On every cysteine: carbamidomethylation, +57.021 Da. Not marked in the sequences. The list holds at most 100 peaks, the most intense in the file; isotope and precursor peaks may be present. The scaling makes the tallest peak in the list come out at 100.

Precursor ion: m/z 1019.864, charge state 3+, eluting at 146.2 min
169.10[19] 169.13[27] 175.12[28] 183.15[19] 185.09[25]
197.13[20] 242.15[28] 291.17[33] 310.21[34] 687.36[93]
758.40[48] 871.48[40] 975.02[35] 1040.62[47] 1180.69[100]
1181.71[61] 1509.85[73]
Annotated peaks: y11 = 1180.69; y6 = 687.36; y7 = 758.40; y8 = 871.48; internal PVL = 310.21; y1 = 175.12; internal AGL = 242.15; internal PV-CO = 169.13; internal PV = 197.13; internal AP = 169.10
Potential peptides:
  MAAGLANDLASTLLM(+15.99)ATDTPVLIAPAMNVR (prob. 0.40)
  M(+15.99)AAGLANDLASTLLMATDTPVLIAPAMNVR (prob. 0.15)
  another sequence or form (prob. 0.45)
Observed mass: 3056.570 Da

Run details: Organisms in this study: Alteromonas macleodii and Ruegeria pomeroyi DSS-3. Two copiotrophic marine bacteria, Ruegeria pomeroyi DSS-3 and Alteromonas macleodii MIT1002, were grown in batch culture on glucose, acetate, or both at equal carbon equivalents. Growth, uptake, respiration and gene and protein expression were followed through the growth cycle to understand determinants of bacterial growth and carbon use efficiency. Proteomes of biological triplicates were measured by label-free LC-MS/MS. The sample: strain: DSS-3; material: cells; medium: acetate. Protein digestion was performed with trypsin. The peptides were measured on Orbitrap Fusion.